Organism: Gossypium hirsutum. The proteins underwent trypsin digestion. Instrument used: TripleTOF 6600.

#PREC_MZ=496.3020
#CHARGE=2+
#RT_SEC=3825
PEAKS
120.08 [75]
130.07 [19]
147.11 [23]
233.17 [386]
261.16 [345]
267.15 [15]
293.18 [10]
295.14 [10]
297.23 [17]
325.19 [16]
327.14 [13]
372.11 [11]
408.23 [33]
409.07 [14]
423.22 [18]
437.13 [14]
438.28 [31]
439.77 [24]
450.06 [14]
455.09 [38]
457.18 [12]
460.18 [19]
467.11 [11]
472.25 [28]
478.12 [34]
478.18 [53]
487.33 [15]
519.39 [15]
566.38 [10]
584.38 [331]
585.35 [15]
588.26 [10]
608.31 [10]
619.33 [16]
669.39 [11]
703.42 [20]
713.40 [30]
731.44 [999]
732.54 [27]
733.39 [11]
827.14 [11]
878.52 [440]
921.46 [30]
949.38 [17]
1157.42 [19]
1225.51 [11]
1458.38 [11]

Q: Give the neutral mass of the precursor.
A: It comes to 990.589 Da, via (m/z − 1.00728) × 2.

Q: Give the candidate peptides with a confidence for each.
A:
- IFFPNILK (very strong, 99%)

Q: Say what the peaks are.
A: {"147.11": "y1+", "487.33": "y4+", "584.38": "y5+", "731.44": "y6+", "878.52": "y7+", "439.77": "y7++", "261.16": "b2+", "408.23": "b3+", "619.33": "b5+", "233.17": "a2+", "267.15": "internal FF-CO", "295.14": "internal FF", "438.28": "internal PNIL", "120.08": "imm F"}

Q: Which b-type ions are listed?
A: b2, b3 and b5.

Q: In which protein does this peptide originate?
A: Allene oxide synthase 1, chloroplastic (LOC107935617, A0ABM3BUI7), residues 305 to 312; number of other genes with the same peptide: 1.

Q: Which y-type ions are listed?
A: y1, y4, y5, y6 and y7.